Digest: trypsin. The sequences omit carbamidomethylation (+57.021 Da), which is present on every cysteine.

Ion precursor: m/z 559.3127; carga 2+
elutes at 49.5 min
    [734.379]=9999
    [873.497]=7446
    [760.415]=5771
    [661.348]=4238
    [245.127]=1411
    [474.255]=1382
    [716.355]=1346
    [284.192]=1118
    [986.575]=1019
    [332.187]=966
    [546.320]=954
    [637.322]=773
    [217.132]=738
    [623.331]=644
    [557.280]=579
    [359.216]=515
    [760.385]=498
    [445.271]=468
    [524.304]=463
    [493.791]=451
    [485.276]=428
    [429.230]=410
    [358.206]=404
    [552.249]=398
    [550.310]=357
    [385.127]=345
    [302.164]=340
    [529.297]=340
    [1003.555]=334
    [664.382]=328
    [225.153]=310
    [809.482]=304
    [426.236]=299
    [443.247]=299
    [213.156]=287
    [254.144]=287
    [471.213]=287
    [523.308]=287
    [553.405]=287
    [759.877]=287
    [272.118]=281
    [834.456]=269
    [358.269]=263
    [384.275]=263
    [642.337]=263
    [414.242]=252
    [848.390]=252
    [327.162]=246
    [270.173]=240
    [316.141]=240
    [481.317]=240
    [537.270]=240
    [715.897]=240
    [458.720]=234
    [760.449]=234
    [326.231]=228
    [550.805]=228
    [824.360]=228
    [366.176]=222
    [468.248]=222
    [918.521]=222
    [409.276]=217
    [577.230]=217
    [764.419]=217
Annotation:
m/z 873.497: y8
m/z 760.415: y7
m/z 661.348: y6
m/z 245.127: b2
m/z 986.575: y9
m/z 332.187: y3
m/z 546.320: y5
m/z 217.132: a2
m/z 445.271: y4
m/z 493.791: y9(2+)
m/z 485.276: y9-NH3(2+)
m/z 429.230: internal LVDT
m/z 358.206: b3
m/z 550.310: prec-H2O(2+)
m/z 529.297: y5-NH3
m/z 213.156: internal LV
m/z 550.805: prec-NH3(2+)
Peptide matches:
- MLLVDTIQGK (99%)
Elemental formula: C49H88N12O15S